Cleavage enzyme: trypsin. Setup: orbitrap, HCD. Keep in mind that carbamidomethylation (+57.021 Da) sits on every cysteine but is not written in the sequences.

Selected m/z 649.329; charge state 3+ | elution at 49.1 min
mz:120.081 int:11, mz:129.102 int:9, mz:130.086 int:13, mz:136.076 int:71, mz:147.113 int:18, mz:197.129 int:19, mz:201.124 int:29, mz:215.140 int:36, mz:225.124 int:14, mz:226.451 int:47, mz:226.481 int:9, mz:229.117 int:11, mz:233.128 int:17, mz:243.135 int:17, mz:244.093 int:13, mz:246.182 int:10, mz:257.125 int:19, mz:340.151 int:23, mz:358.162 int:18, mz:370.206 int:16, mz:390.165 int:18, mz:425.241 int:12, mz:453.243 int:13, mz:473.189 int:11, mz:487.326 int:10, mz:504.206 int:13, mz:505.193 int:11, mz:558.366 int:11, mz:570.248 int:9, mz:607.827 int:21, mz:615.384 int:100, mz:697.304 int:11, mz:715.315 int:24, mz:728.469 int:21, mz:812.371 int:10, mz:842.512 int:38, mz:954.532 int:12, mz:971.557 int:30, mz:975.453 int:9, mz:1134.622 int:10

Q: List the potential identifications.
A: EIDLEDPYENLGAQLVK (99%)

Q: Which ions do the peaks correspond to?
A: 129.10 y1-H2O, 130.09 y1-NH3, 136.08 imm(Y), 147.11 y1, 201.12 int(ID-CO), 215.14 a2, 225.12 b2-H2O, 229.12 int(ID), 243.14 b2, 244.09 int(EN), 246.18 y2, 257.13 int(GAQ), 340.15 b3-H2O, 358.16 b3, 390.17 int(PYE), 473.19 int(DLED), 487.33 y4, 505.19 int(EDPY), 558.37 y5, 607.83 y11-NH3(2+), 615.38 y6, 697.30 b6-H2O, 715.32 b6, 728.47 y7, 812.37 b7, 842.51 y8, 954.53 y9-NH3, 971.56 y9, 1134.62 y10

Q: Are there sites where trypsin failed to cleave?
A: None were missed.

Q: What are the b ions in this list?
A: b2, b3, b6 and b7.